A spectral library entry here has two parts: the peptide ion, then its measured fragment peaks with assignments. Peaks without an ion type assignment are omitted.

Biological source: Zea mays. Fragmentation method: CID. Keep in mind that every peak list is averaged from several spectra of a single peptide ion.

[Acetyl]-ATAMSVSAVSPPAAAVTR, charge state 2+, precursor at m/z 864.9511
286.134 22 b3+
417.172 19 b4+
446.264 5 y4+
486.194 37 b5-H2O+
504.204 17 b5+
585.261 58 b6-H2O+
603.272 14 b6+
672.298 19 b7-H2O+
685.391 4 y7+
690.301 17 b7+
743.326 25 b8-H2O+
761.337 6 b8+
782.444 100 y8+
860.411 12 b9+
869.471 75 y9+
947.435 3 b10+
968.539 30 y10+
1039.577 17 y11+
1126.609 34 y12+
1312.702 7 y14+
1313.727 5 y14+ isotope
How sure: very strong, 99%

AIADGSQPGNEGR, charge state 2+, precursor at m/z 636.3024
256.161 2 b3+
300.155 1 internal IAD
361.176 3 y3+
371.187 3 b4+
428.208 2 b5+
475.217 4 y4+
497.221 5 b6-H2O+
532.242 11 y5+
535.226 3 y11-H2O++
544.231 10 y11++
612.263 6 y6-NH3+
625.283 12 b7-H2O+
626.278 2 b7-NH3+
627.286 9 parent-H2O++
629.289 100 y6+
643.296 12 b7+
740.318 4 y7-NH3+
757.347 17 y7+
827.341 1 y8-NH3+
844.380 12 y8+
901.398 24 y9+
999.401 4 y10-NH3+
1016.425 29 y10+
1069.448 5 y11-H2O+
1087.462 38 y11+
How sure: very strong, 99%

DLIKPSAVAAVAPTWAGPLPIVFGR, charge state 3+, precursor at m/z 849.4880
379.202 8 y3+
448.258 17 b9++
449.770 8 y8++
478.273 11 y4+
483.776 34 b10++
533.310 43 b11++
568.828 35 b12++
606.840 10 y11++
658.871 8 b14-H2O++
667.876 9 b14++
688.404 30 y6+
696.884 8 y13-H2O++
705.888 82 y13++
725.416 10 b7+
741.406 25 y14++
751.912 23 b15-H2O++
796.435 25 b16++
824.476 13 b8+
824.945 11 b17++
825.458 14 b17++ isotope
843.472 13 parent-H2O+++
895.514 14 b9+
898.538 52 y8+
955.559 100 y9+
966.549 38 b10+
1026.596 50 y10+
1065.616 32 b11+
1136.653 60 b12+
1212.675 9 y11+
1410.771 19 y13+
How sure: very strong, 99%

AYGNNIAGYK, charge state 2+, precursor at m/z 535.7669
207.110 3 a2+
235.103 2 b2+
310.168 3 y2+
367.191 8 y3+
406.169 2 b4+
438.228 13 y4+
500.239 8 y9++
551.320 4 y5+
648.322 3 y6-NH3+
665.355 12 y6+
687.295 2 b7-NH3+
779.390 11 y7+
819.388 7 y8-NH3+
836.416 100 y8+
999.474 7 y9+
How sure: very strong, 99%